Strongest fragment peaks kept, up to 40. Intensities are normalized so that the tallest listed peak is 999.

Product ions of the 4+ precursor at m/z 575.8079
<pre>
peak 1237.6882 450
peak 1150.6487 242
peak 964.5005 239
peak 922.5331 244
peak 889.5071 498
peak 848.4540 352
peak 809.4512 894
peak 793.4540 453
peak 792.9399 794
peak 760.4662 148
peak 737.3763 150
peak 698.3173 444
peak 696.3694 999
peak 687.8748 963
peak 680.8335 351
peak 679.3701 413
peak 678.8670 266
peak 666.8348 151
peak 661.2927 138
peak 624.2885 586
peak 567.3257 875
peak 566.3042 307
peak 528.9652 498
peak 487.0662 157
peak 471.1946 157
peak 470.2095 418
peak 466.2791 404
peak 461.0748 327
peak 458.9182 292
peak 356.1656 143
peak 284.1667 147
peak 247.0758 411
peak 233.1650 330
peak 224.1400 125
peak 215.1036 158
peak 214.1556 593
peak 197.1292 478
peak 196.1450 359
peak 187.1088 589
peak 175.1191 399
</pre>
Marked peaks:
175.1191 → y1 +R
466.2791 → y3 +YK
567.3257 → y4 +T
284.1667 → y4^2+
696.3694 → y5 +E
809.4512 → y6 +L
922.5331 → y7 +L
1150.6487 → y9 +DI
1237.6882 → y10 +S
687.8748 → y11^2+ +H
458.9182 → y11^3+
792.9399 → y13^2+ +PI
528.9652 → y13^3+
964.5005 → y16^2+ +DVE
678.8670 → y11-H2O^2+
848.4540 → y14-H2O^2+
224.1400 → b2-H2O
356.1656 → b3-NH3
470.2095 → b4-H2O
471.1946 → b4-NH3
698.3173 → b6-H2O
624.2885 → b11-H2O^2+
680.8335 → b12-H2O^2+
737.3763 → b13-H2O^2+
214.1556 → a2
187.1088 → internal DV-CO
215.1036 → internal DV
247.0758 → internal MD
679.3701 → y11-H2O^2+ isotope
Candidate peptides: {"QLMDVEPIHSDILLETYKR": 0.99}
Calculated mass: 2299.1882 Da; Cleavages seen: 11 of 18; Neutral mass: 2299.202 Da; Order not shown by the fragments: Q1-M3, D4-E6, P7-I8, D11-I12, Y17-K18

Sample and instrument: Sample from Mus musculus. Ten commonly used mouse syngeneic tumor models were characterised by proteomics, alongside genomics and transcriptomics, to compare them with human tumors for immuno-oncology model selection. Cells grown in vitro and tumors grown in immunocompetent strain-matched mice were split into membrane-enriched and soluble fractions. These runs are membrane fractions, one per model. Sample conditions: strain: EL4; tumor type: T cell lymphoma; extract: membrane-enriched fraction. Protease for the digest: trypsin. Fragment spectra were generated by HCD and measured on Q Exactive.